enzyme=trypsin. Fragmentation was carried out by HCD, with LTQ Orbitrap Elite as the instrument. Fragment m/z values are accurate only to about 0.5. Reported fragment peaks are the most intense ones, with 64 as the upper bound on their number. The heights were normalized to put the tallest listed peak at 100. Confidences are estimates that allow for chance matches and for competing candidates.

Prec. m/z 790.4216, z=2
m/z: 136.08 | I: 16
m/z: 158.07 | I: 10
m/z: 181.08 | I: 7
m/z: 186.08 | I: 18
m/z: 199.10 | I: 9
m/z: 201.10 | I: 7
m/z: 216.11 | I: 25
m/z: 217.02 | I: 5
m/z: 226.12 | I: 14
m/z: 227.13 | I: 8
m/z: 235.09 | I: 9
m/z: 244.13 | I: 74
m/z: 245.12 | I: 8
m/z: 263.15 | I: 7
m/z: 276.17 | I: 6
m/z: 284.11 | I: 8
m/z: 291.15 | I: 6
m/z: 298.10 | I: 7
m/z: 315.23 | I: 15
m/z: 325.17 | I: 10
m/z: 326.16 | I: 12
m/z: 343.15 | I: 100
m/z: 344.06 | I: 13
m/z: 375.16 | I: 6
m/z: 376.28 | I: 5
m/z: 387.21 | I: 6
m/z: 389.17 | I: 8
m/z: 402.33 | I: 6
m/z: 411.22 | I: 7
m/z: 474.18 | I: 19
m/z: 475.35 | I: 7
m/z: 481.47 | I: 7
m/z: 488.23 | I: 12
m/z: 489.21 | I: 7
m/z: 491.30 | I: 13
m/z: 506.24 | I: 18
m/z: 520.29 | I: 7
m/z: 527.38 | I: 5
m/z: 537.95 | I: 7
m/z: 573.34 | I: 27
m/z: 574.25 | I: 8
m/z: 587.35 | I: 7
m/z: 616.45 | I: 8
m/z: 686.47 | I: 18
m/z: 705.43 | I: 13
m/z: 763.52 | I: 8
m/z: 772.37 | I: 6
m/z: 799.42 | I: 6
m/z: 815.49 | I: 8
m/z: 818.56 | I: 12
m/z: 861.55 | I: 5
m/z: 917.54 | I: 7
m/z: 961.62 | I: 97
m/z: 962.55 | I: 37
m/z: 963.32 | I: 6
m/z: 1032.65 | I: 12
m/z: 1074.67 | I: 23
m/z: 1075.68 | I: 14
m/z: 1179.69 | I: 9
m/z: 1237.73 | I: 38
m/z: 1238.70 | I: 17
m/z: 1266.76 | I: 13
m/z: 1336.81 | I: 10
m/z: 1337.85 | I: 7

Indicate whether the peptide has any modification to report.
No, there is none to report.

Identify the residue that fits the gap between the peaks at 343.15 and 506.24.
Between the peaks lies a gap of 163.09, matching tyrosine (Y), for which the residue mass is 163.06.

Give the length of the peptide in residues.
The peptide is 13 residues long.

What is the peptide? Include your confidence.
1. NEVYLPTFQVIEK: high

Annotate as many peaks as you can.
b3	343.15
y8	961.62
b2	244.13
y10	1237.73
y8 iso1	962.55
a2	216.11
y9	1074.67
b4	506.24
y10 iso1	1238.70
imm. Y	136.08
a3	315.23
y9 iso1	1075.68
b2-H2O	226.12
b4-H2O	488.23
b3-NH3	326.16
b3-H2O	325.17
y11	1336.81
y6	763.52
y5	616.45
y3	389.17
y11 iso1	1337.85
y8 2+	481.47
y9 2+	537.95
b7-H2O	799.42
y2	276.17

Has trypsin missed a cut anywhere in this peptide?
No site was missed.

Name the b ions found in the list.
b2, b3 and b4.

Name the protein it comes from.
Extracellular solute-binding protein family 1 (Ccel_2112, B8I424, Ruminiclostridium cellulolyticum), residues 249 to 261.

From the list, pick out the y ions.
y2, y3, y5, y6, y8, y9, y10 and y11.